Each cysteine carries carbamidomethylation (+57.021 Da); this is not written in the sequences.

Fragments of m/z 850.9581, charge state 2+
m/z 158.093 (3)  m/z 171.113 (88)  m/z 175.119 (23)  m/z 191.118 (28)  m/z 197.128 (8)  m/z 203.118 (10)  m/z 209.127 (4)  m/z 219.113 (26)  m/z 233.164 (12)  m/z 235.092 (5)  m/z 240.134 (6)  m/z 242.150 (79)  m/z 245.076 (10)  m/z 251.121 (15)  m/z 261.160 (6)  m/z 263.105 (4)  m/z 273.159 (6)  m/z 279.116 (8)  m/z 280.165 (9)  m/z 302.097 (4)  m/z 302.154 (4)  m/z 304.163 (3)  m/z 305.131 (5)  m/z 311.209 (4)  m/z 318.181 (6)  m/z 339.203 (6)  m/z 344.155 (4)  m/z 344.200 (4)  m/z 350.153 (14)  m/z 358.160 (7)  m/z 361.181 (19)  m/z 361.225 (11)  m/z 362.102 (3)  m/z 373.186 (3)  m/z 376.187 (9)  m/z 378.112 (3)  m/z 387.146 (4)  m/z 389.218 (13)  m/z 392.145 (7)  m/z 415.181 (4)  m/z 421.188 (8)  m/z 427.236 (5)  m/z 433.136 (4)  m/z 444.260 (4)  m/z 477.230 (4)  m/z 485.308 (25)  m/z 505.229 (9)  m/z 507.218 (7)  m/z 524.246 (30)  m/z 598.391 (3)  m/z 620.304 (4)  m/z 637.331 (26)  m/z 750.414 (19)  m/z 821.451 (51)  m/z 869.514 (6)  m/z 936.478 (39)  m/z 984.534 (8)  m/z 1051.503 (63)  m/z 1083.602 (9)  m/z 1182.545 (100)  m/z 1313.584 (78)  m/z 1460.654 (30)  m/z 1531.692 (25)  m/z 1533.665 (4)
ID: LFDEIVDGDVLPAAVK
Reliability: 90%
Modified residues: none; Calculated mass: 1699.9033 Da; Cleavages seen: 8 of 15; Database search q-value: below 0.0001; Organism: Cupriavidus metallidurans; Neutral mass: 1699.902 Da; Residues whose order the peaks leave open: L1-F2, G8-V10, P12-K16
Ion assignments:
* 485.308 = y(5)
* 598.391 = y(6)
* 869.514 = y(9)
* 984.534 = y(10)
* 1083.602 = y(11)
* 261.160 = b(2)
* 376.187 = b(3)
* 505.229 = b(4)
* 233.164 = a(2)
Probable second peptide in the scan: AVAFMMDDALLYGER (2+, m/z 851.40): b(2) 171.113, y(1) 175.119, b(3) 242.150, y(2) 304.163, y(3) 361.181, b(4) 389.218, y(4) 524.246, y(5) 637.331, y(6) 750.414, y(7) 821.451, y(8) 936.478, y(9) 1051.503, y(10) 1182.545, y(11) 1313.584, y(12) 1460.654, y(13) 1531.692

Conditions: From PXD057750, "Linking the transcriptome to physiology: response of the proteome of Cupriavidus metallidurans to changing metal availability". In terms of species, the sample is from Cupriavidus metallidurans CH34. Recorded for this sample: medium: Tris-buffered mineral salt medium with sodium gluconate. Digestion: trypsin. Fragmentation was carried out by HCD, with Orbitrap Exploris 480 as the instrument.